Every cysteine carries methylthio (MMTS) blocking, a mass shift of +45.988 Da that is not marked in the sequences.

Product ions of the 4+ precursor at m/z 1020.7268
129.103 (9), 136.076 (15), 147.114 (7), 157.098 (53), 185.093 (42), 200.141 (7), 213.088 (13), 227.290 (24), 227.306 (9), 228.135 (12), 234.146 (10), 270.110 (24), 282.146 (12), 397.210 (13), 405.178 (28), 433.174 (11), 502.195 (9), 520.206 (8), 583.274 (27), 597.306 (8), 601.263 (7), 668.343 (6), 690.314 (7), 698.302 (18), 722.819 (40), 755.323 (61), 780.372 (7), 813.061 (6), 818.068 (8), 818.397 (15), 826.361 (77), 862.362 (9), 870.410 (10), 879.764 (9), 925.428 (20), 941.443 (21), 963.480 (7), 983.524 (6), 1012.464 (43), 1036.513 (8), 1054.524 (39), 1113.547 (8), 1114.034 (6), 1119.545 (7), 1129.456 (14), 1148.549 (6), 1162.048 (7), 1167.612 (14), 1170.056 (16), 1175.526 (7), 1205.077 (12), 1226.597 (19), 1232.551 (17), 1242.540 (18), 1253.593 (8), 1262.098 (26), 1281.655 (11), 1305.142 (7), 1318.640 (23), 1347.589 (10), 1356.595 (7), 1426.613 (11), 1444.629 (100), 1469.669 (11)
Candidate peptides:
- SPPPAFASDALINISSSSHTQEGNNLPDGYSVAGN(+0.98)GEYSK: 0.50
- SPPPAFASDALINLSSSSHTQEGNNLPDGYSVAGN(+0.98)GEYSK: 0.50
The I/L forms fit the peaks equally well.
Fragment matches, taking the likeliest candidate: 129.103 (y1-H2O), 136.076 (imm. Y), 147.114 (y1), 157.098 (a2), 185.093 (b2), 200.141 (int(IN-CO)), 213.088 (int(PD)), 228.135 (int(IN)), 234.146 (y2), 270.110 (int(PDG)), 282.146 (b3), 397.210 (y3), 433.174 (int(PDGY)), 520.206 (int(PDGYS)), 583.274 (y5), 597.306 (b6), 668.343 (b7), 698.302 (y6), 722.819 (y14 2+), 755.323 (y7), 826.361 (y8), 870.410 (b9), 925.428 (y9), 941.443 (b10), 1012.464 (y10), 1036.513 (b11-H2O), 1054.524 (b11), 1119.545 (b22 2+), 1167.612 (b12), 1175.526 (y11), 1205.077 (b24 2+), 1232.551 (y12), 1253.593 (b25-NH3 2+), 1262.098 (b25 2+), 1281.655 (b13), 1318.640 (b26 2+), 1426.613 (y14-H2O), 1444.629 (y14)

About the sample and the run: Sample species: Arabidopsis thaliana. Experimental condition: strain: Col-0; material: seedlings, 7-day-old; extract: streptavidin pull-down of biotinylated proteins, on-bead trypsin digest. Digest: trypsin. Spectra from Orbitrap Exploris 480, fragmentation method HCD.